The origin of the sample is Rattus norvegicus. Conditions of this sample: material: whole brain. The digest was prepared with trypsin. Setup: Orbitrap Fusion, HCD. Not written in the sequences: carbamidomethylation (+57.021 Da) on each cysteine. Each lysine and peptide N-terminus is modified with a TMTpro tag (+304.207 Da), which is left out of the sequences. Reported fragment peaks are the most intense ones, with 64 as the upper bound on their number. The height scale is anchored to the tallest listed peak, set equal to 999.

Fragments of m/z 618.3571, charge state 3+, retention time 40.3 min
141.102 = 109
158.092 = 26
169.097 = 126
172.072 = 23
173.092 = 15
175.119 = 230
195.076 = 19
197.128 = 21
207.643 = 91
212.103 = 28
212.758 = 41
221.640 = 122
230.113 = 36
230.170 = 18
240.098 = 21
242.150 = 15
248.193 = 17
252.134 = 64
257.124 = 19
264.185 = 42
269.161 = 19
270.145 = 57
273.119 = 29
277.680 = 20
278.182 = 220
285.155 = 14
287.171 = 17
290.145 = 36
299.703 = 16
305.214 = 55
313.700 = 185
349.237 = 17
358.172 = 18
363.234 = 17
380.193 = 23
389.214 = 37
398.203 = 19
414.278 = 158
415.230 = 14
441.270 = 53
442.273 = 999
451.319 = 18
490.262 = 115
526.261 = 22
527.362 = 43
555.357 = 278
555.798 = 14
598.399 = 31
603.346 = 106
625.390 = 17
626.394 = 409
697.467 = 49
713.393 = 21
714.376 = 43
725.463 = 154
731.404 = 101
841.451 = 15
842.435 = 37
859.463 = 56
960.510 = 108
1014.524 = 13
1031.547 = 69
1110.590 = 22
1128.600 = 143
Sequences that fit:
1. HLAVPATQQLTVDR (very high)
PTMs: only the fixed ones; Chemical formula: C75[13C]7H138N22[15N]2O24; Precursor error: +0.2 ppm; Cleavages seen: 13 of 13; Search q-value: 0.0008; From protein: Nidogen-2 (Nid2, B5DFC9); Location: 731-744; Taxon: Rattus norvegicus; Order not shown by the fragments: none
Explained peaks:
141.102 = 109 <int PA-CO>
158.092 = 26 <y1-NH3>
169.097 = 126 <int PA>
172.072 = 23 <unassigned>
173.092 = 15 <int AT>
175.119 = 230 <y1>
195.076 = 19 <unassigned>
197.128 = 21 <int VP>
207.643 = 91 <unassigned>
212.103 = 28 <int TQ-H2O>
212.758 = 41 <unassigned>
221.640 = 122 <b1++>
230.113 = 36 <int TQ>
230.170 = 18 <unassigned>
240.098 = 21 <unassigned>
242.150 = 15 <int QL>
248.193 = 17 <unassigned>
252.134 = 64 <int PAT-H2O>
257.124 = 19 <int QQ>
264.185 = 42 <unassigned>
269.161 = 19 <unassigned>
270.145 = 57 <int PAT>
273.119 = 29 <y2-NH3>
277.680 = 20 <unassigned>
278.182 = 220 <b2++>
285.155 = 14 <unassigned>
287.171 = 17 <unassigned>
290.145 = 36 <y2>
299.703 = 16 <unassigned>
305.214 = 55 <cleaved tag>
313.700 = 185 <b3++>
349.237 = 17 <unassigned>
358.172 = 18 <int TQQ>
363.234 = 17 <b4++>
380.193 = 23 <unassigned>
389.214 = 37 <y3>
398.203 = 19 <int PATQ>
414.278 = 158 <a1>
415.230 = 14 <unassigned>
441.270 = 53 <unassigned>
442.273 = 999 <b1>
451.319 = 18 <unassigned>
490.262 = 115 <y4>
526.261 = 22 <int PATQQ>
527.362 = 43 <a2>
555.357 = 278 <b2>
555.798 = 14 <y10-H2O++>
598.399 = 31 <a3>
603.346 = 106 <y5>
625.390 = 17 <unassigned>
626.394 = 409 <b3>
697.467 = 49 <a4>
713.393 = 21 <y6-H2O>
714.376 = 43 <y6-NH3>
725.463 = 154 <b4>
731.404 = 101 <y6>
841.451 = 15 <y7-H2O>
842.435 = 37 <y7-NH3>
859.463 = 56 <y7>
960.510 = 108 <y8>
1014.524 = 13 <y9-NH3>
1031.547 = 69 <y9>
1110.590 = 22 <y10-H2O>
1128.600 = 143 <y10>